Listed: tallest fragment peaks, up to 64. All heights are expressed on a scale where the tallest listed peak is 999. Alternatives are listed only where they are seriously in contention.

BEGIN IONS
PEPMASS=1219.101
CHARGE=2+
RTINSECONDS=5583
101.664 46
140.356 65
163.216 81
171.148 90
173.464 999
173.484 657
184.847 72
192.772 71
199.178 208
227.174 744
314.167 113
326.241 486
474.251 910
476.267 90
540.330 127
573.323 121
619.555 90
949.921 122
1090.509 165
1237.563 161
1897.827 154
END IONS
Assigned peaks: {"474.251": "y_4", "573.323": "y_5 +V", "1090.509": "y_10", "227.174": "b_2 +LL", "326.241": "b_3 +V", "540.330": "b_5 +VD", "199.178": "a_2", "314.167": "internal-VVD"}
Peptide call: LLVVDPETDAFFNSC(cam)GVVPTEK [90%]
Chemical formula: C109H169N25O36S; Theoretical neutral mass: 2436.1883 Da; Bonds covered: 6 of 21; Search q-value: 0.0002; Protein's organism: Labeo rohita; Neutral mass: 2436.187 Da

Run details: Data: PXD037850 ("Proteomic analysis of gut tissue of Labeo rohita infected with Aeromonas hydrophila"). Taxonomy: Labeo rohita. The sample: material: intestine tissue; treatment: vehicle (PBS injection); time: 48 hours post infection. Digestion enzyme: trypsin. The peptide ions were fragmented by HCD; the mass spectrometer was Orbitrap Fusion.